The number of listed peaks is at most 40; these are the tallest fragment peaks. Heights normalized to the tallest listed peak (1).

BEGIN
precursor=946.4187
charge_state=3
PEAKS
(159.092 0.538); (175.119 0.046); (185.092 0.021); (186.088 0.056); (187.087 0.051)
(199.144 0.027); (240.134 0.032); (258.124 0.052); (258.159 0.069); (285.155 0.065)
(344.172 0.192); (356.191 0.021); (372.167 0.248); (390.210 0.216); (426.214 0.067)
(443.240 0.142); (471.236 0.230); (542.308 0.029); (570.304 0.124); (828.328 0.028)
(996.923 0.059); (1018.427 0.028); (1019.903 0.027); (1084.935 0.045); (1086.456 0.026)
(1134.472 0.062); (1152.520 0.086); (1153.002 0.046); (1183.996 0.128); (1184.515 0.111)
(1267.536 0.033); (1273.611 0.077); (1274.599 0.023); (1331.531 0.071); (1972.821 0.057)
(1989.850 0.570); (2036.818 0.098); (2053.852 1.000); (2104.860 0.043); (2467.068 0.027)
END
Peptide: GGAWVVVDPSINHC(pam)GAVEM(ox)YC(cam)DGSAR (0.35) or another sequence or form (0.65)
Precursor neutral mass: 2836.234 Da
Labelled peaks: immonium W at 159.092, y1 at 175.119, int PS at 185.092, b3 at 186.088, int VV at 199.144, int AW at 258.124, a4 at 344.172, b4 at 372.167, y4 at 390.210, a5 at 443.240, b5 at 471.236, a6 at 542.308, b6 at 570.304, y7 at 828.328, y18-H2O++ at 1018.427, y19++ at 1084.935, y20++ at 1134.472, y12-CH4SO at 1267.536, y12 at 1331.531, y18-CH4SO at 1989.850, y18-NH3 at 2036.818, y18 at 2053.852

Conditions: Source organism: Trypanosoma brucei. Recorded for this sample: material: cells; time: bloodstream form. The enzyme used for digestion was trypsin. Source instrument: Q Exactive. Where isotope peaks gave a fragment's charge, it was converted to its singly charged m/z.